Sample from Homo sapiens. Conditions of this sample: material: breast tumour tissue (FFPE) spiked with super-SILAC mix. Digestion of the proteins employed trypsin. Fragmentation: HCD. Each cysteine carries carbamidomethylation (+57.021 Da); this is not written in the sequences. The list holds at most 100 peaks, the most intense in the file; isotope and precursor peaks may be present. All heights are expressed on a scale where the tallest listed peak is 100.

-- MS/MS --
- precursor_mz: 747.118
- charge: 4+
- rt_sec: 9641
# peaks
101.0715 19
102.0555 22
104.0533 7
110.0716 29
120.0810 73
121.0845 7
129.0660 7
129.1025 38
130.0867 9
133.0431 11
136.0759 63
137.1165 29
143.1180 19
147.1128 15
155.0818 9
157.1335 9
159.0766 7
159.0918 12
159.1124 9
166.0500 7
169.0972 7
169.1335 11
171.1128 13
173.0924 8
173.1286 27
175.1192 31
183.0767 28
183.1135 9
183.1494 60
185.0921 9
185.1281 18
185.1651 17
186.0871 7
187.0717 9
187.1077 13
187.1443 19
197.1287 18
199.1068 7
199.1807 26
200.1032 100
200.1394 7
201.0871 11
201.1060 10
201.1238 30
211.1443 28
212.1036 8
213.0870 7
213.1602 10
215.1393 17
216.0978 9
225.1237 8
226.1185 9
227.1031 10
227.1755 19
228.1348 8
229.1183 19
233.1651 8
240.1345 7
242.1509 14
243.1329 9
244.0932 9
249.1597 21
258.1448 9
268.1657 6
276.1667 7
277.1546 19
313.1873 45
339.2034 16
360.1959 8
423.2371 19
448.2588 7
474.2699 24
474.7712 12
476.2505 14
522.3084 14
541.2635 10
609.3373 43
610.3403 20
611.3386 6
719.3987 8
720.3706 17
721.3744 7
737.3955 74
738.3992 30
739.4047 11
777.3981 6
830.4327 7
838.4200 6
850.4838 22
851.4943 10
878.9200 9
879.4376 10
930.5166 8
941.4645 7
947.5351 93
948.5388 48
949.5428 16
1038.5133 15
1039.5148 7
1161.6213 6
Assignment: AQLYIDCEKM[+15.9949]ENAELDVPIQSVFTR
Probability correct: 0.99
Close rivals: none
Formula: C129H205N33O44S2; Calculated monoisotopic mass: 2984.4260 Da; Matched intensity: 71%; Protein: Thrombospondin-1 (THBS1, P07996); Protein's organism: Homo sapiens
Explained peaks: 101.07 (imm. Q), 102.06 (imm. E), 104.05 (imm. M), 120.08 (imm. F), 121.08 (imm. F iso1), 133.04 (imm. C(cam)), 136.08 (imm. Y), 159.11 (internal SV-CO), 169.10 (internal SV-H2O), 169.13 (internal VP-CO), 173.09 (internal AE-CO), 175.12 (y1), 183.08 (b2-NH3), 183.15 (internal PI-CO), 186.09 (internal NA), 187.11 (internal SV), 197.13 (internal VP), 200.10 (b2), 201.09 (internal AE), 201.11 (b2 iso1), 201.12 (internal ID-CO), 211.14 (internal PI), 215.14 (internal EL-CO), 216.10 (internal QS), 225.12 (internal EL-H2O), 229.12 (internal ID), 240.13 (internal EK-H2O), 242.15 (internal QL), 243.13 (internal EL), 244.09 (internal EN), 249.16 (internal LY-CO), 258.14 (internal EK), 276.17 (y2), 277.15 (internal LY), 313.19 (b3), 339.20 (internal PIQ), 360.20 (y6-H2O++), 423.24 (y3), 448.26 (a4), 474.27 (y8++), 474.77 (y8++ iso1), 476.25 (b4), 522.31 (y4), 609.34 (y5), 610.34 (y5 iso1), 611.34 (y5 iso2), 720.37 (y6-NH3), 721.37 (y6-NH3 iso1), 737.40 (y6), 738.40 (y6 iso1), 739.40 (y6 iso2), 850.48 (y7), 851.49 (y7 iso1), 947.54 (y8), 948.54 (y8 iso1), 949.54 (y8 iso2), 1161.62 (y10)